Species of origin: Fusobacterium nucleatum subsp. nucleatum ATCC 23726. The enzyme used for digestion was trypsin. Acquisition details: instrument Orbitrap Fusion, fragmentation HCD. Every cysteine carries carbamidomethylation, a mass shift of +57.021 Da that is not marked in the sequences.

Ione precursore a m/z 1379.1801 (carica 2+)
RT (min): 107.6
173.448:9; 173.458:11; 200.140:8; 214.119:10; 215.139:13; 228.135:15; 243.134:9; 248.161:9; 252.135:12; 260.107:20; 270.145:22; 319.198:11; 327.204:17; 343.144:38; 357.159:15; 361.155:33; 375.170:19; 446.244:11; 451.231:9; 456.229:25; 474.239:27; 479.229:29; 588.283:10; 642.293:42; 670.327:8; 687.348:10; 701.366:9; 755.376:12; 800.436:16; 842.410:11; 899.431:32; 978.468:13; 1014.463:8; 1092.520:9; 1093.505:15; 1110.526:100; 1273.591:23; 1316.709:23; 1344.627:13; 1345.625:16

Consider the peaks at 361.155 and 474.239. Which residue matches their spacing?
Peak-to-peak difference 113.084; matches leucine or isoleucine (L/I), residue mass 113.084.

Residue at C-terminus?
It is lysine (K).

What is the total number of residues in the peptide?
The peptide is 26 residues long.

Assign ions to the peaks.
{"248.161": "y2 +TK", "319.198": "y3 +A", "479.229": "y4 +C", "642.293": "y5 +Y", "755.376": "y6 +I", "842.410": "y7 +S", "899.431": "y8 +G", "1110.526": "y10 +PN", "1273.591": "y11 +Y", "1344.627": "y12 +A", "260.107": "b2 +VC", "361.155": "b3 +T", "474.239": "b4 +I", "687.348": "b6 +VN", "800.436": "b7 +I", "1092.520": "y10-H2O", "1093.505": "y10-NH3", "343.144": "b3-H2O", "456.229": "b4-H2O", "670.327": "b6-NH3", "446.244": "a4", "200.140": "int NI-CO", "214.119": "int VN", "215.139": "int TI", "228.135": "int NI", "243.134": "int EI", "327.204": "int IVN", "357.159": "int CTI-H2O", "375.170": "int CTI", "1345.625": "y12 13C"}

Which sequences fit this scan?
VCTIVNIGSVAGEIAYPNGSIYCATK
Reliability: 99%

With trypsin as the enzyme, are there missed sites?
None were missed.

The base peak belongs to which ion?
The peak at m/z 1110.526 belongs to y10, i.e. the last 10 residues (PNGSIYCATK), charge 1+.

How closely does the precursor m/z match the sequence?
The calculated m/z is 1379.1829, so the error is -2.1 ppm.

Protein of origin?
Oxidoreductase, short chain dehydrogenase/reductase family protein (sdh2, D5RB91), residues 139 to 164.